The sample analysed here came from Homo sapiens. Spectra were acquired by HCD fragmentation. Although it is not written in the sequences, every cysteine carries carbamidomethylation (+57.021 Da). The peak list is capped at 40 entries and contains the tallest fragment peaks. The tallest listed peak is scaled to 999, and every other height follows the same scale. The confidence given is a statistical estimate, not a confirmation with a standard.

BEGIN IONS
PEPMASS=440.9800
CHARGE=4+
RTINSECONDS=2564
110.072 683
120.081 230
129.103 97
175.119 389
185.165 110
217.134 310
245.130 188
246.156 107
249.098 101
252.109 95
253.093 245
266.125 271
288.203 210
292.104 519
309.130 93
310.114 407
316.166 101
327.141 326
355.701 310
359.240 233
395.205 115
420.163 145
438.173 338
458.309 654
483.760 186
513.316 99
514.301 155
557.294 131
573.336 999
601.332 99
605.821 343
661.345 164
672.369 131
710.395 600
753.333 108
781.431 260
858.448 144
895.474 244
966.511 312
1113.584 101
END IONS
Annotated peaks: {"y1+ +R": 175.119, "y2+ +A": 246.156, "y3+ +L": 359.240, "y4+ +V": 458.309, "y5+ +D": 573.336, "y6+ +H": 710.395, "y6++": 355.701, "y7+ +A": 781.431, "y8+ +N": 895.474, "y9+ +A": 966.511, "y9++": 483.760, "y10+ +F": 1113.584, "y10++": 557.294, "y11++ +P": 605.821, "internal PF-CO": 217.134, "internal PF": 245.130, "internal DH": 253.093, "internal HQ": 266.125, "internal GDH": 310.114, "internal PFA": 316.166, "internal GDHQ": 438.173, "Imm-H": 110.072, "Imm-F": 120.081}
Shortlist:
* IGDHQPFANAHDVLAR [90%]
Elemental formula: C77H117N25O23 | Mass error: +8.8 ppm | Bond coverage: 11 of 15 | Source protein: Transmembrane protein 9B (TMEM9B, Q9NQ34) | Location: 146-161 | Neutral mass: 1759.891 Da | Residues the ladder does not order: I1-Q5